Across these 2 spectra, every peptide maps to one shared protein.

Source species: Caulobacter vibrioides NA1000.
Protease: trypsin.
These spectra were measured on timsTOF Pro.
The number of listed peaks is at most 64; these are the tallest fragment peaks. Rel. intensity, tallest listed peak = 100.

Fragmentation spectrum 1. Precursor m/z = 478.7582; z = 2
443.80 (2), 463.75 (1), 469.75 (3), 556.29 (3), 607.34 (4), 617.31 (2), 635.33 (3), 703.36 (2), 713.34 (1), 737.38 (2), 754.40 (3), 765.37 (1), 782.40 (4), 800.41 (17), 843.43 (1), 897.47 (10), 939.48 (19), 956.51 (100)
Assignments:
556.29	y4
703.36	y5 +F
800.41	y6 +P
635.33	b5
782.40	b6 +F
617.31	b5-H2O
765.37	b6-NH3
607.34	a5
754.40	a6
469.75	precursor-H2O^2
956.51	precursor
Putative peptide: RPFFSFR, probability 99%

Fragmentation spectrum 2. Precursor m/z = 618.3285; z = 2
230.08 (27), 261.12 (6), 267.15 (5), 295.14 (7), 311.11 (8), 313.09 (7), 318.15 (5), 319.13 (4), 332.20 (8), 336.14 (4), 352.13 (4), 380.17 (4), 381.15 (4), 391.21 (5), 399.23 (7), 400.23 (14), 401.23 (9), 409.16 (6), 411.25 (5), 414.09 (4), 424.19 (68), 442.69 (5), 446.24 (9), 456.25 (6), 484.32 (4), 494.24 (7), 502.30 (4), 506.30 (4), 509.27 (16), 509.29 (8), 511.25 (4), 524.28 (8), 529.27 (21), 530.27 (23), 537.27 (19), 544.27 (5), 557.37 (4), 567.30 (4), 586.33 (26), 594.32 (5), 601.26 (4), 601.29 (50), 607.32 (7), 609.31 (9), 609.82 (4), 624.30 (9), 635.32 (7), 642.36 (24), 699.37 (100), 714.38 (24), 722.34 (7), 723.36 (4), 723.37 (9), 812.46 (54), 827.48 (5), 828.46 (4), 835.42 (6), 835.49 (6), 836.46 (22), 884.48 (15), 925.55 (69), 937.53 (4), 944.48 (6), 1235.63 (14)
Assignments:
400.23	y3 +PQR
529.27	y4 +E
642.36	y5 +I
699.37	y6 +G
812.46	y7 +I
925.55	y8 +L
311.11	b2 +YM[Oxidation]
424.19	b3 +L
537.27	b4 +I
511.25	y4-H2O
586.33	precursor-CH4SO^2
609.82	precursor-NH3^2
Putative peptide: YM[Oxidation]LIGIEPQR, probability 99%

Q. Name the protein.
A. Arginine N-succinyltransferase, beta chain (CCNA_01678, A0A0H3CA03).

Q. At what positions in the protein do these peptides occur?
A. RPFFSFR (84-90), YMLIGIEPQR (145-154).

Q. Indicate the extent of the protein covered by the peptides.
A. 5% (17 of 334 residues).